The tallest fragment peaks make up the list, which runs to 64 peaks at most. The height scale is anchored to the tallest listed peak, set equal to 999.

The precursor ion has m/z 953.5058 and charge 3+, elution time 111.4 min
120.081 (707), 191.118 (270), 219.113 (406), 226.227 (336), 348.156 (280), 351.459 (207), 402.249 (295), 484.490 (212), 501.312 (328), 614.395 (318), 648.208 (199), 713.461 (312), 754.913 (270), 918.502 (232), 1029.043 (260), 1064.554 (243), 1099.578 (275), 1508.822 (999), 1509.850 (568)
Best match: FAESLLAAGYDLVSGGTENHLVLVNLR
Match probability: 90%
Modifications: none
Calculated monoisotopic mass: 2857.4974 Da
Matched intensity: 70%
Backbone bonds with an ion: 9 of 26
Protein match: Serine hydroxymethyltransferase (LOC101264818, A0A3Q7G863)
Species: Solanum lycopersicum
Order not shown by the fragments: F1-A2, S4-L6, A7-Y10, D11-V13, S14-L21, N25-R27
Peak annotations:
ion	m/z
immonium F	120.081
a_2	191.118
b_2	219.113
b_3	348.156
y_3	402.249
y_4	501.312
y_5	614.395
y_6	713.461
y_14 2+	754.913
y_17 2+	918.502
y_21 2+	1099.578
y_14	1508.822

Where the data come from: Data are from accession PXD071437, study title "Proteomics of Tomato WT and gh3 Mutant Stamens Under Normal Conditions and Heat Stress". The sample was prepared from Solanum lycopersicum. The proteins were cleaved with trypsin. The mass spectrometer was Q Exactive.